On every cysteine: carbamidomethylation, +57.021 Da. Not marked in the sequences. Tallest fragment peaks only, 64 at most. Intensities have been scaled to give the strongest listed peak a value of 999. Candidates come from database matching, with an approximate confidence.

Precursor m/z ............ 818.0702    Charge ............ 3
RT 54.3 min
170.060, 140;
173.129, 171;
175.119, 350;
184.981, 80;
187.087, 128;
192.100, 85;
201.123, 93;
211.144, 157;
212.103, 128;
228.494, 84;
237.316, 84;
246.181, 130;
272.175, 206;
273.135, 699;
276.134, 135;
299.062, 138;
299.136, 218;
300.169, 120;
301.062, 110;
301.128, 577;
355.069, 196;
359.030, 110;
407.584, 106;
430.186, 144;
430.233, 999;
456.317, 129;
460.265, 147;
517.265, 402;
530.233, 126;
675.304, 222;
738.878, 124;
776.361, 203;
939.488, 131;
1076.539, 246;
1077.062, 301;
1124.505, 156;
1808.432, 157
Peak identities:
175.12: y1
273.14: a2
301.13: b2
430.19: b3-18
460.27: y3
776.36: y6
1076.54: y18^2+
Best match: HYFQNTQGLIFVIDSNDRER
Est. probability: 60%
Also possible: none of these, probability 40%

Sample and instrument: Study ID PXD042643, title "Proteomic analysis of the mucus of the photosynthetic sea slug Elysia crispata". Source organism: Elysia crispata. Recorded for this sample: material: mucus; time: adult. The sample was digested using trypsin. How were the spectra acquired? On Q Exactive, using HCD.